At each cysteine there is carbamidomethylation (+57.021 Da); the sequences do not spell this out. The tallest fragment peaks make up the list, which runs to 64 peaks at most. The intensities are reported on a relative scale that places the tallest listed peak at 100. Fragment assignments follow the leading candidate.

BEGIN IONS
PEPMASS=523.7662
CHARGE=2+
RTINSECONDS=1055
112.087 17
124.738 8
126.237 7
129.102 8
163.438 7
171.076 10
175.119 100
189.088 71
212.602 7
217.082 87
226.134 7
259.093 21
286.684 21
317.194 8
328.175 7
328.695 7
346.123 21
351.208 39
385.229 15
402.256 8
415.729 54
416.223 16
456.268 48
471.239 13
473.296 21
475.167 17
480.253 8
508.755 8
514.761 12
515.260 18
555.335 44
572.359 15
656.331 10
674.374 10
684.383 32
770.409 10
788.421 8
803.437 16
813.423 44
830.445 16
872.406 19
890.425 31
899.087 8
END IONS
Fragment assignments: 112.09 is immonium R-NH3, 175.12 is y1, 189.09 is a2, 217.08 is b2, 259.09 is int. EE, 286.68 is y5++, 346.12 is b3, 351.21 is y6++, 385.23 is y3-NH3, 402.26 is y3, 415.73 is y7++, 456.27 is y4-NH3, 471.24 is y8-H2O++, 473.30 is y4, 475.17 is b4, 480.25 is y8++, 514.76 is precursor-H2O++, 515.26 is precursor-NH3++, 555.34 is y5-NH3, 572.36 is y5, 684.38 is y6-NH3, 813.42 is y7-NH3, 830.45 is y7, 872.41 is b8
Suggested sequence: SEEEVAARR (very strong)
Chemical formula: C41H71N15O17
Precursor error: +2.5 ppm
Bonds covered: 7 of 8
Taxon: Homo sapiens
Neutral mass: 1045.518 Da
Stretches of unproven order: A7-R8

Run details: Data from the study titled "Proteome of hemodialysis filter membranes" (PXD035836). Sample from Homo sapiens. Protein cleavage by trypsin. Fragmentation technique: HCD.